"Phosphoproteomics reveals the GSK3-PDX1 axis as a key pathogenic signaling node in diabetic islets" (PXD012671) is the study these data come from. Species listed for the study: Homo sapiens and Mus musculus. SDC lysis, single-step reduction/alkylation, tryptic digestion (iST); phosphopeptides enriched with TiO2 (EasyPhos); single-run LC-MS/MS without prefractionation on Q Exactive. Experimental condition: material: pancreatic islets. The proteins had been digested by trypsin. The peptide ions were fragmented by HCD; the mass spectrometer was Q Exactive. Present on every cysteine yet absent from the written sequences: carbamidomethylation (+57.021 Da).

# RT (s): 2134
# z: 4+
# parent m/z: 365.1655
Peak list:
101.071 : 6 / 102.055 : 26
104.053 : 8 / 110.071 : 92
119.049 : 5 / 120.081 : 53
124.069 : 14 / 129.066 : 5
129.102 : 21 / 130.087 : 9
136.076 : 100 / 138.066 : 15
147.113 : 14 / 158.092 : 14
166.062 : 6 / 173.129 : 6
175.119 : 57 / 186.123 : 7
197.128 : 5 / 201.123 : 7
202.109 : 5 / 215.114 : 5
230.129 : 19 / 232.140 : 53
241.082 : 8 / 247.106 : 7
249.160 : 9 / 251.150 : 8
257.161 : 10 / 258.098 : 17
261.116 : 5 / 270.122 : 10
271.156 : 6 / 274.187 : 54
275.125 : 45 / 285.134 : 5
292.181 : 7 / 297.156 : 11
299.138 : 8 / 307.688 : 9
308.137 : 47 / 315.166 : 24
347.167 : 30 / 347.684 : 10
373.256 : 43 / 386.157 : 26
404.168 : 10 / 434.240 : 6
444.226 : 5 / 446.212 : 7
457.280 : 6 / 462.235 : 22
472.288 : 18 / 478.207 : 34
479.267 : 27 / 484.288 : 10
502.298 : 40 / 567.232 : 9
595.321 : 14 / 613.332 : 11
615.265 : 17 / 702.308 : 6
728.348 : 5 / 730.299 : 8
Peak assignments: y1 175.119, y2 232.140, y3 347.167, y4 478.207, y5 615.265, y5++ 308.137, y6 728.348, y7++ 446.212, b2 275.125, b2++ 138.066, b3 404.168, b4 567.232, b5 730.299, y1-NH3 158.092, y2-NH3 215.114, b3-H2O 386.157, internal-LH 251.150, immonium E 102.055, immonium M 104.053, immonium H 110.071, immonium Y 136.076
Putative IDs:
#1 HHEYYLHMDGR: almost certain, 99%
Modified residues: none; Calculated monoisotopic mass: 1456.6306 Da; Share of listed intensity explained: 51%; Bonds covered: 9 of 10; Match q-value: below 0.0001; Observed mass: 1456.633 Da
Looks chimeric with: KGEFQEVVR, charge 3, m/z 364.53; its peaks: b2 186.123, y2 274.187, b3 315.166, y3 373.256, b4 462.235, y4 502.298